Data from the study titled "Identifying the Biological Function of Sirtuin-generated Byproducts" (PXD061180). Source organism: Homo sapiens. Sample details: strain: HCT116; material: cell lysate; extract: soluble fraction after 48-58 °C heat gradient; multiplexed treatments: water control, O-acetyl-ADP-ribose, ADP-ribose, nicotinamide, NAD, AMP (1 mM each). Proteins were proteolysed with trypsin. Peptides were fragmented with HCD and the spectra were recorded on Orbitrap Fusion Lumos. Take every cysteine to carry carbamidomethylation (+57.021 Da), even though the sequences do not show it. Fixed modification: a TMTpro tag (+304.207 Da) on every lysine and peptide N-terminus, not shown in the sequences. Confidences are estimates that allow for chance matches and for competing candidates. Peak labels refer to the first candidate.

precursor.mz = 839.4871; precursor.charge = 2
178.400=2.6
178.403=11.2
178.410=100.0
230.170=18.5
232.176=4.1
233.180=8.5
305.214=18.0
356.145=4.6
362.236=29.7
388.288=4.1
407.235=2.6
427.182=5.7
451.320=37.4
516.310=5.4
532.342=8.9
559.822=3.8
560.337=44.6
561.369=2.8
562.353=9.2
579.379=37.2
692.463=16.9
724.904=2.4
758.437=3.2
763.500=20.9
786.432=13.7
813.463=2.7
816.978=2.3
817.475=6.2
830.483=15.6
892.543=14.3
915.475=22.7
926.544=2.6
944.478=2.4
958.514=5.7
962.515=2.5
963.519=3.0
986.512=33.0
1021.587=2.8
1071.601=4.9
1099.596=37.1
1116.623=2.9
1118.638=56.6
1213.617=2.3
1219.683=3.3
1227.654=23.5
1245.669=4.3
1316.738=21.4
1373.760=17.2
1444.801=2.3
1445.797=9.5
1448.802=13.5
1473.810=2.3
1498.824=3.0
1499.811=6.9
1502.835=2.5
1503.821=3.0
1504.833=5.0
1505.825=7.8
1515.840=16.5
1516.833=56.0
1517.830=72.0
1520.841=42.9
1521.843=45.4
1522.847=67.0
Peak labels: 451.320 -> y1, 579.379 -> y2, 692.463 -> y3, 763.500 -> y4, 892.543 -> y5, 1021.587 -> y6, 1118.638 -> y7, 559.822 -> y7 2+, 1219.683 -> y8, 1316.738 -> y9, 362.236 -> b1, 560.337 -> b3, 786.432 -> b5, 915.475 -> b6, 986.512 -> b7, 1099.596 -> b8, 1227.654 -> b9, 561.369 -> y2-H2O, 562.353 -> y2-NH3, 532.342 -> a3, 758.437 -> a5, 958.514 -> a7, 1071.601 -> a8, 830.483 -> precursor-H2O 2+, 356.145 -> internal PEE, 427.182 -> internal PEEA, 305.214 -> cleaved tag
Proposed sequence: GPTPEEAIQK
ID confidence: confident
PTMs: only the fixed ones; Chemical formula: C62[13C]14H126N14[15N]4O23; Calculated mass: 1676.9594 Da; Precursor error: +0.1 ppm; Intensity explained: 47%; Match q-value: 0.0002